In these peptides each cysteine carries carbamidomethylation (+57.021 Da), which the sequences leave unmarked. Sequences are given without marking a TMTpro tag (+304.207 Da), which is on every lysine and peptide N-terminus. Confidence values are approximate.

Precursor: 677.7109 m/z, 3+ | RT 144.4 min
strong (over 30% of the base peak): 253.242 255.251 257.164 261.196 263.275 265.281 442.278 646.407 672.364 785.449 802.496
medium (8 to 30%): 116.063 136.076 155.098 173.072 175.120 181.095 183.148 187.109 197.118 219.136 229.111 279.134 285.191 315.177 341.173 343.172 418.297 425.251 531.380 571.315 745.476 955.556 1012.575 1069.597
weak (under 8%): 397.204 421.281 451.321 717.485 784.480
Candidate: IIDVGCGGGLLTEPLGR
Estimated confidence: 0.99
Calculated mass: 2030.1155 Da
Precursor mass error: -2.3 ppm
Matched intensity: 39%
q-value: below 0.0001
Species: Cricetulus griseus
Observed mass: 2030.111 Da
Matched peaks:
m/z 175.120: y1
m/z 397.204: internal EPLG
m/z 418.297: b1
m/z 425.251: y4-NH3
m/z 442.278: y4
m/z 531.380: b2
m/z 571.315: y5
m/z 646.407: b3
m/z 672.364: y6
m/z 717.485: a4
m/z 745.476: b4
m/z 784.480: b5-H2O
m/z 785.449: y7
m/z 802.496: b5
m/z 955.556: y9
m/z 1012.575: y10
m/z 1069.597: y11

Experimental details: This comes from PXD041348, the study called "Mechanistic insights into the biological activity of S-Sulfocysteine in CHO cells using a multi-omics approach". Sample from Cricetulus griseus. Recorded for this sample: run type: fraction series; strain: CHO-K1 GS; material: cells; extract: tryptic peptides, high pH reversed-phase fraction; fraction: fraction 3. The sample was digested using trypsin. For these measurements the instrument was timsTOF Pro.